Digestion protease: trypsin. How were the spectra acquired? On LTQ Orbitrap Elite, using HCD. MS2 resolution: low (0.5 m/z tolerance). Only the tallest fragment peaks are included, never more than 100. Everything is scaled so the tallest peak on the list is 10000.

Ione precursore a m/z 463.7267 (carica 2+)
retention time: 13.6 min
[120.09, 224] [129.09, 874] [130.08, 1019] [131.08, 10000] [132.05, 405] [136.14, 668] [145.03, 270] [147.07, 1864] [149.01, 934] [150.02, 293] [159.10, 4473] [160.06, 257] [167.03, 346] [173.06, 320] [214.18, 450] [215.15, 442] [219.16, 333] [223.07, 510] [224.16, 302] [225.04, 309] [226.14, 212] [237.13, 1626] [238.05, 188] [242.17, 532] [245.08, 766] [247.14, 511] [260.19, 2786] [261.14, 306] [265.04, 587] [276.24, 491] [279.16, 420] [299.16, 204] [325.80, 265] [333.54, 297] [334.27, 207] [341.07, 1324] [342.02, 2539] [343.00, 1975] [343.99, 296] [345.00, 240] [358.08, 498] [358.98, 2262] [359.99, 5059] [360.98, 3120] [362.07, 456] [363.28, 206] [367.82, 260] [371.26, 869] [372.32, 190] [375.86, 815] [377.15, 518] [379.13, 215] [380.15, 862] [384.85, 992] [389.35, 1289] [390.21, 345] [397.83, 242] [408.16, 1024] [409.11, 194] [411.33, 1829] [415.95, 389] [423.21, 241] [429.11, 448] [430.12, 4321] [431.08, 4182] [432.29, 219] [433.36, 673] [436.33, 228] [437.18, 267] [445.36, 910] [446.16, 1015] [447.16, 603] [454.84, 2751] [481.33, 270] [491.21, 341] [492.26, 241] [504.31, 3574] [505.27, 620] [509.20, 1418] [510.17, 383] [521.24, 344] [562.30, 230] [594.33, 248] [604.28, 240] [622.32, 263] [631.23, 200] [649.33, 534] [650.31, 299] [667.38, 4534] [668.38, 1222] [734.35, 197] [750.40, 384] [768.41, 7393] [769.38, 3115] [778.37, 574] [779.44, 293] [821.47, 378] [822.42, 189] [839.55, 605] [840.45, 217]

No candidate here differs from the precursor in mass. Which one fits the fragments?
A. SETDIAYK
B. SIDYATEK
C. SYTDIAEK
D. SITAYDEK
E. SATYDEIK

E (SATYDEIK).

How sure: confident
Interpreted peaks:
129.09 y1-H2O
130.08 y1-NH3
131.08 a2
136.14 immonium Y
147.07 y1
159.10 b2
260.19 b3 or y2
371.26 y3-H2O
375.86 y6-H2O^2
384.85 y6^2
389.35 y3
390.21 y3 iso1
411.33 y7-H2O^2
423.21 b4
454.84 prec-H2O^2
504.31 y4
505.27 y4 iso1
667.38 y5
668.38 y5 iso1
750.40 y6-H2O
768.41 y6
769.38 y6 iso1
821.47 y7-H2O
839.55 y7
840.45 y7 iso1